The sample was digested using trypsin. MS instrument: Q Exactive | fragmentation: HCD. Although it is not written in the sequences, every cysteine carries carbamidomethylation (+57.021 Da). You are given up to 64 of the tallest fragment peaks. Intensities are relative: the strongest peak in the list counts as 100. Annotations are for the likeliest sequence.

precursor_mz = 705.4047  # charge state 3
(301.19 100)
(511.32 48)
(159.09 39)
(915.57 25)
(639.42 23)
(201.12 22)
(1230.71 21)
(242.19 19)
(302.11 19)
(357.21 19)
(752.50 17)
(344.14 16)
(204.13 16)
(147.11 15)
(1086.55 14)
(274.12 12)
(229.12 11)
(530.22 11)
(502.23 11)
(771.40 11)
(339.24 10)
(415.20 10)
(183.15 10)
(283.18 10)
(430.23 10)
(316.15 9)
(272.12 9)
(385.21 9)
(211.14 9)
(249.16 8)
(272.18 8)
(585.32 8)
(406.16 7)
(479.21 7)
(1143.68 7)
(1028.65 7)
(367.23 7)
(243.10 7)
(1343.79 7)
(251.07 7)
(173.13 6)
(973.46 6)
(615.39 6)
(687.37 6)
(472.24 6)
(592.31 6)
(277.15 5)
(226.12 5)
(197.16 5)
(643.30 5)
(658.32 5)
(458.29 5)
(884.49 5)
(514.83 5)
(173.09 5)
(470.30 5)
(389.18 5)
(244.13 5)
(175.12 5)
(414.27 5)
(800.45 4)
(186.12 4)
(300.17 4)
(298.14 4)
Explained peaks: {"147.11": "y1", "204.13": "y2", "301.19": "y3", "414.27": "y4", "511.32": "y5", "639.42": "y6", "752.50": "y7", "915.57": "y8", "458.29": "y8 2+", "1028.65": "y9", "514.83": "y9 2+", "1143.68": "y10", "1230.71": "y11", "1343.79": "y12", "242.19": "b2", "357.21": "b3", "470.30": "b4", "585.32": "b5", "771.40": "b6", "884.49": "b7", "1086.55": "b9", "186.12": "y2-H2O", "283.18": "y3-H2O", "173.13": "int. LS-CO", "183.15": "int. PL-CO", "201.12": "int. LS", "211.14": "int. PL", "229.12": "int. DI", "244.13": "int. KD", "249.16": "int. IY-CO", "272.18": "int. WL-CO", "274.12": "int. DW-CO", "277.15": "int. IY", "298.14": "int. LSD-H2O", "300.17": "int. WL", "302.11": "int. DW", "316.15": "int. LSD", "339.24": "int. LKP", "344.14": "int. DID", "415.20": "int. IDW", "472.24": "int. KDID", "479.21": "int. SDIY", "502.23": "int. DWLS", "530.22": "int. DIDW", "159.09": "immonium W"}
Hits:
- IKDIDWLSDIYLKPLPGK	50%
- LKDIDWLSDIYLKPLPGK	50%
Neutral mass: 2113.192 Da